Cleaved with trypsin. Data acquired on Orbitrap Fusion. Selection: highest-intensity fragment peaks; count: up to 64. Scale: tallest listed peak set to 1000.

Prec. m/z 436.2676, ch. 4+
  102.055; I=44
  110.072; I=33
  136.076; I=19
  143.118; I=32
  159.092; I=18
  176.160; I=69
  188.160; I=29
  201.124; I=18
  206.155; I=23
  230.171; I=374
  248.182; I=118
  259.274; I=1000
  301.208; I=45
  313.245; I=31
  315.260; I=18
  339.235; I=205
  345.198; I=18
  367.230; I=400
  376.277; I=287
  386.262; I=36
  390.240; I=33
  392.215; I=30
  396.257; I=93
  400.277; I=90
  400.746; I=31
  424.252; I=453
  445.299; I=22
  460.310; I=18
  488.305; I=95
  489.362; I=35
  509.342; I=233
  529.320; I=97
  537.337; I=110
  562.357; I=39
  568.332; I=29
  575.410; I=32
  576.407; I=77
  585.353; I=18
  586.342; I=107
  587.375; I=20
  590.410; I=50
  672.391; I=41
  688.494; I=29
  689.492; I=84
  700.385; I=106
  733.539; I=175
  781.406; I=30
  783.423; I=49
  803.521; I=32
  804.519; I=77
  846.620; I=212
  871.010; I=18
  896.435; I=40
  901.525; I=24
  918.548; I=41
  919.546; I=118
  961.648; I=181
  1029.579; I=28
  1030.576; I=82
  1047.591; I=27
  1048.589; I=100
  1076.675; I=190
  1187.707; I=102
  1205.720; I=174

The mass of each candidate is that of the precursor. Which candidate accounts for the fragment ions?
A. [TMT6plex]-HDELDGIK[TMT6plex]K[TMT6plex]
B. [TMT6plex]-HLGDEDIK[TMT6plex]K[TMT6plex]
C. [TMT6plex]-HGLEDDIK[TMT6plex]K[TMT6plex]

C
How many b and y ions does each candidate match? 5 for A, 9 for B and 11 for C.

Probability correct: 0.99
Fragment ions: 102.055 [imm. E]; 110.072 [imm. H]; 230.171 [intact tag]; 339.235 [a(1)+]; 367.230 [b(1)+]; 376.277 [y(1)+]; 396.257 [a(2)+]; 424.252 [b(2)+]; 509.342 [a(3)+]; 537.337 [b(3)+]; 733.539 [y(2)+]; 781.406 [b(5)+]; 846.620 [y(3)+]; 896.435 [b(6)+]; 961.648 [y(4)+]; 1076.675 [y(5)+]; 1187.707 [y(6)-H2O+]; 1205.720 [y(6)+]